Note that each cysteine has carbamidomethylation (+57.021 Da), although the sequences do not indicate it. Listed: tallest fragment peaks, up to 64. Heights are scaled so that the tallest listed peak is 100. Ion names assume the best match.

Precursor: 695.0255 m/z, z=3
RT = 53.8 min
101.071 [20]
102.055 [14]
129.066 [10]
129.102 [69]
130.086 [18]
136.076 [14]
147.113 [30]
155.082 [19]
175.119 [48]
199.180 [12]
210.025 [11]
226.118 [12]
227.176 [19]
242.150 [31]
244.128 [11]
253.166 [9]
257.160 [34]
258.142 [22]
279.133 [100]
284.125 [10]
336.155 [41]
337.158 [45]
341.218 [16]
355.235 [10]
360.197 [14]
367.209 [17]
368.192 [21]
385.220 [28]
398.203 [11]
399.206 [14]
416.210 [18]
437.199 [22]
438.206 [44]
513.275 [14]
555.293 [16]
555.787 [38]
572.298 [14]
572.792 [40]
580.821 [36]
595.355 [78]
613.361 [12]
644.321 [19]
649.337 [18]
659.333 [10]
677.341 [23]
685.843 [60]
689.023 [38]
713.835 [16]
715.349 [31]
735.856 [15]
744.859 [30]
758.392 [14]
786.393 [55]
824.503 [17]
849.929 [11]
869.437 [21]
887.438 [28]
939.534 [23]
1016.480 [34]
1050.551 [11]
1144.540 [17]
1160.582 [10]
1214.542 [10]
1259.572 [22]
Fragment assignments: no assignments
Proposed peptide: none found

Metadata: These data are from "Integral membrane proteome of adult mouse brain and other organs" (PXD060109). Sample origin: Mus musculus. Conditions of this sample: genotype: wild type; material: skeletal muscle; extract: integral membrane fraction (carbonate-extracted); time: adult. Protease for the digest: trypsin.